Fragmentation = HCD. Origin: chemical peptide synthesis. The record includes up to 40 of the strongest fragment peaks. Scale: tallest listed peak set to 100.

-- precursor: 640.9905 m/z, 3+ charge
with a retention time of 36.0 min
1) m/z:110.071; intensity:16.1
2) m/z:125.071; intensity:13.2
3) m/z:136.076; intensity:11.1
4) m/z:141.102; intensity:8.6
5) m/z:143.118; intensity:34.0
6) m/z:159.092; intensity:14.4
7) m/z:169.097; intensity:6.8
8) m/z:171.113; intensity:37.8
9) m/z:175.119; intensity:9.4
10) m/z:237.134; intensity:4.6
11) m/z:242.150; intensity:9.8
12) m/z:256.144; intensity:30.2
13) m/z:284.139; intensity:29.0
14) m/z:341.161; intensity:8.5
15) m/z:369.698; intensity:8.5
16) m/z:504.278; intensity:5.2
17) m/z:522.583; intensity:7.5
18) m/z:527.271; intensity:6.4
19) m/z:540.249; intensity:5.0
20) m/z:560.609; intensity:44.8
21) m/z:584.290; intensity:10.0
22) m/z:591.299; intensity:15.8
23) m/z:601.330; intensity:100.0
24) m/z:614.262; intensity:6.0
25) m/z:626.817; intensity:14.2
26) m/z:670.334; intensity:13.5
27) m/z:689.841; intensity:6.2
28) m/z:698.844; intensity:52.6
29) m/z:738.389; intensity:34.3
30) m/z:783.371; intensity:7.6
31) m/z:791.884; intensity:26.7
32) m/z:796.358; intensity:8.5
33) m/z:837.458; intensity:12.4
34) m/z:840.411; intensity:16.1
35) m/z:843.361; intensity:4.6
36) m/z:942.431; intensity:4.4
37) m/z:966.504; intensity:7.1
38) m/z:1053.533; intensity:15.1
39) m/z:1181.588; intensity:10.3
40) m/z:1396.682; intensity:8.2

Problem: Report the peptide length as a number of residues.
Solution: A total of 19 residues.

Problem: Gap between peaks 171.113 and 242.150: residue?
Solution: It works out to 71.037, which fits alanine (A) (residue mass 71.037).

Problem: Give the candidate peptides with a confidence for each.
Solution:
* AVAPWGSAGASEVHPSLER 0.99

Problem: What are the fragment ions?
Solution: 601.33: y5 | 698.84: y14²⁺ | 560.61: y16³⁺ | 171.11: b2 | 738.39: y6 | 143.12: a2 | 256.14: int. PW-CO | 284.14: int. PW | 791.88: y15²⁺ | 840.41: y16²⁺ | 110.07: immonium H | 591.30: y11²⁺ | 1053.53: y9 | 159.09: immonium W | 626.82: y12²⁺ | 670.33: y13²⁺ | 837.46: y7 | 1181.59: y11 | 584.29: y17³⁺ | 242.15: b3 | 175.12: y1 | 141.10: int. AP-CO | 369.70: y6²⁺ | 341.16: int. PWG | 1396.68: y14 | 783.37: y15-NH3²⁺ | 966.50: y8 | 169.10: int. AP | 527.27: y9²⁺ | 689.84: y14-H2O²⁺ | 504.28: y4 | 237.13: int. VH